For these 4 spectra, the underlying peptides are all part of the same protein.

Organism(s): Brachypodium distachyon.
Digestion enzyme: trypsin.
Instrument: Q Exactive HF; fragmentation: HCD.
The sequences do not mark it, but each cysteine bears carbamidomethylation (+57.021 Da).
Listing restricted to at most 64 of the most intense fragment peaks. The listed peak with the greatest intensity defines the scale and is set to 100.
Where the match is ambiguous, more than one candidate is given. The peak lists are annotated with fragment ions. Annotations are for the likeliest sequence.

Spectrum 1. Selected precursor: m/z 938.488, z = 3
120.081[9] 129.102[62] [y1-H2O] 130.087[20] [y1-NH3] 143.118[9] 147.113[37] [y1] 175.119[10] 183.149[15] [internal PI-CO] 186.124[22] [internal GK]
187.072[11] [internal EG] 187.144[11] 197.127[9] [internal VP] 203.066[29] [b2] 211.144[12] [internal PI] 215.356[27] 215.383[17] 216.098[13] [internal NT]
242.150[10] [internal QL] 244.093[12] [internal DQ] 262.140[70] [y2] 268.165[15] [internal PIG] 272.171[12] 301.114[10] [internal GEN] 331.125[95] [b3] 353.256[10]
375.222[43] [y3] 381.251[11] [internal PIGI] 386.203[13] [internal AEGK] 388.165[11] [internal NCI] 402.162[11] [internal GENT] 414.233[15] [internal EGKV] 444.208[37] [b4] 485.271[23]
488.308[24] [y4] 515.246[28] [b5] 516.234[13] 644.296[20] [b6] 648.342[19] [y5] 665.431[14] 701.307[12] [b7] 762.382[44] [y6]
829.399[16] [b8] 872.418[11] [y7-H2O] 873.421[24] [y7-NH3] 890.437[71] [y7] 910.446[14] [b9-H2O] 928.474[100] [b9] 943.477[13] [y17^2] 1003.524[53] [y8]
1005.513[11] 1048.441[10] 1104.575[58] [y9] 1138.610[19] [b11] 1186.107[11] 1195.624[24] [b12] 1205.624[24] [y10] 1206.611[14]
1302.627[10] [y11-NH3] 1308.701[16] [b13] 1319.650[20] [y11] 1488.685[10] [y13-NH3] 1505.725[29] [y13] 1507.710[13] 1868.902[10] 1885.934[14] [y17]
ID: SDQLAEGKVPIGIGENTTIQNCIIDK
Chance of being right: 99%
Also possible: -

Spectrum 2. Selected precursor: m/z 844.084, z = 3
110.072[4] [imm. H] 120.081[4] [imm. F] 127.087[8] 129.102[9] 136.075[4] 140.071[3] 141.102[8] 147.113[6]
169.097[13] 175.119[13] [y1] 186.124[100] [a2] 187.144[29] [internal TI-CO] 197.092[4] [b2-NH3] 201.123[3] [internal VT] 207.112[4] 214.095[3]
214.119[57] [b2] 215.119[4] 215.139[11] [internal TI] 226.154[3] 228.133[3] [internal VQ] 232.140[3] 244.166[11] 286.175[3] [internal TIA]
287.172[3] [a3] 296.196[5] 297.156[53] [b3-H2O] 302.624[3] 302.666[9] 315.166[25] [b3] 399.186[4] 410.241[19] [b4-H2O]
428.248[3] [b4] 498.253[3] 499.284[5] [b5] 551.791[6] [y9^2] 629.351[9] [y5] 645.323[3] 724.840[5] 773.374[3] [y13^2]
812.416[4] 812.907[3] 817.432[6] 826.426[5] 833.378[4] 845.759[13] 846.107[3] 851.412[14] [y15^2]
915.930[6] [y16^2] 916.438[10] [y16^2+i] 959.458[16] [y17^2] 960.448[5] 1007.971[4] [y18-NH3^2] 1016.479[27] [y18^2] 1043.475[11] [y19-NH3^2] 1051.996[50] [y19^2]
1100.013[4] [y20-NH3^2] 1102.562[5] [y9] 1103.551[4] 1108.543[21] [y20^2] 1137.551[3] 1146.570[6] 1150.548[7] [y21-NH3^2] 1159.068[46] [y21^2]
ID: NVTIANSEGVQEADRTSEGFHIR
Chance of being right: 99%
Also possible: -

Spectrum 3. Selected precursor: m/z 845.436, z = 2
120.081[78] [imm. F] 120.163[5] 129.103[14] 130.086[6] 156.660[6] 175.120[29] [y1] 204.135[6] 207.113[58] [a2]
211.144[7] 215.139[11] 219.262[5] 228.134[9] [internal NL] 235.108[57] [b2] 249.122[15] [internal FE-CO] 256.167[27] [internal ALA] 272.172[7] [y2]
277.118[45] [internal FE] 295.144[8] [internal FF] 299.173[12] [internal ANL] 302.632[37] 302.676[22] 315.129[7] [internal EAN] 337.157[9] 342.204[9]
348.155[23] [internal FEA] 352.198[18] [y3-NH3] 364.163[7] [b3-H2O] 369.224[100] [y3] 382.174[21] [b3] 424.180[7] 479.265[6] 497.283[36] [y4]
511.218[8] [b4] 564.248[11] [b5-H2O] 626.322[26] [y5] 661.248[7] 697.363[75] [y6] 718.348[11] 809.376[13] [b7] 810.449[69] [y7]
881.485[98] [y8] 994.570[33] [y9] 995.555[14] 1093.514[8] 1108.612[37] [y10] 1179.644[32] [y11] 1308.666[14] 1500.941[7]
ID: SFFEANLALAEQPPR
Chance of being right: 99%
Also possible: -

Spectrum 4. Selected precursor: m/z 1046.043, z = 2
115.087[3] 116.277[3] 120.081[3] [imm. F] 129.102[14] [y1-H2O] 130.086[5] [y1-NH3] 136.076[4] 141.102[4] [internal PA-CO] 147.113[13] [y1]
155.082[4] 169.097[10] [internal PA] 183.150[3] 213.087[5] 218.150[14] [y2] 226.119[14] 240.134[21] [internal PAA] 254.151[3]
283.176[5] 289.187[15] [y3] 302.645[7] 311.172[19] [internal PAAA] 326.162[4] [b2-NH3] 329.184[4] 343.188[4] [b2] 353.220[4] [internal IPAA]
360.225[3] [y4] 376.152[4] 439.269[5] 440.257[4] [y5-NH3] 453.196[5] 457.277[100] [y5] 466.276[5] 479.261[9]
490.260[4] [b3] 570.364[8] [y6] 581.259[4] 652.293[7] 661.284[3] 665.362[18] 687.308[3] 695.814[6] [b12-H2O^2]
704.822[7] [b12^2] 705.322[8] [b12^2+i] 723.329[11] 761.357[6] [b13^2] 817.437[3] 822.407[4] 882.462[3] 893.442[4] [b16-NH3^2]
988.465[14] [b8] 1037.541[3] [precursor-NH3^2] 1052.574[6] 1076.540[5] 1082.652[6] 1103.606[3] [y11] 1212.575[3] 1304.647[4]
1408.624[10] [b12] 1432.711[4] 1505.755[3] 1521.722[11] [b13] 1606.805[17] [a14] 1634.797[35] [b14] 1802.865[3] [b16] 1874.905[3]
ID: WRFPTANDFGSEIIPAAAK
Chance of being right: 99%
Also possible: -

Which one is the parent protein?
Glucose-1-phosphate adenylyltransferase (LOC100839765, I1GNL6).

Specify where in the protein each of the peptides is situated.
WRFPTANDFGSEIIPAAAK (301-319), SFFEANLALAEQPPR (340-354), SDQLAEGKVPIGIGENTTIQNCIIDK (432-457), NVTIANSEGVQEADRTSEGFHIR (464-486).

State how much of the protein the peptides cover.
83 of 504 residues covered (16%).